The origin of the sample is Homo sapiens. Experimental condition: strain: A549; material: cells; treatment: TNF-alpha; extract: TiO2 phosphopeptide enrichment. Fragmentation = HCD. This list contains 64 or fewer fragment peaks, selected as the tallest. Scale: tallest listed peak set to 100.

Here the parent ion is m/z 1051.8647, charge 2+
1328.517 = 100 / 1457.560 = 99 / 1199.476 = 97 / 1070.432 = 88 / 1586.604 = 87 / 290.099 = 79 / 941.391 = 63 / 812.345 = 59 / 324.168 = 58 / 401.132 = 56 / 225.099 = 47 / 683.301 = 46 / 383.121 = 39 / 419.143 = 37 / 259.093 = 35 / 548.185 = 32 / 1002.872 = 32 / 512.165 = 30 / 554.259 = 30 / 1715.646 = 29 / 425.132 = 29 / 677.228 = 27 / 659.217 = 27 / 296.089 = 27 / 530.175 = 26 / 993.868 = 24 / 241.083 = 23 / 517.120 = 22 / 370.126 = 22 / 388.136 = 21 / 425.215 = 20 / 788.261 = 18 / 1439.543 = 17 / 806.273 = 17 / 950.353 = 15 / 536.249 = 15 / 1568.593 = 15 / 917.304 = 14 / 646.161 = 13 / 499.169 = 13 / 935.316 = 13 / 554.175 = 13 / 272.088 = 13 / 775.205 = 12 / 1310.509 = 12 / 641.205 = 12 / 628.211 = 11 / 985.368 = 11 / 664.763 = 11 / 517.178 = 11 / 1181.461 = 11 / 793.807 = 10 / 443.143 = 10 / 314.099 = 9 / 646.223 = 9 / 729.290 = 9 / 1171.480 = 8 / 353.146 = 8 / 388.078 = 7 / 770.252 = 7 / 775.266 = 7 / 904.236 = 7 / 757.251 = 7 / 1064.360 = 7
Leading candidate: EEEEEEEEEEM[Oxidation]VAEESM, probability 0.85
Mods: oxidation on M11; Chemical formula: C81H123N17O44S2; Precursor mass error: -9.6 ppm; Organism: Homo sapiens
Ion assignments: 241.08 is b2-18, 259.09 is b2, 370.13 is b3-18, 388.14 is b3, 499.17 is b4-18, 517.18 is b4, 628.21 is b5-18, 646.22 is b5, 757.25 is b6-18, 775.27 is b6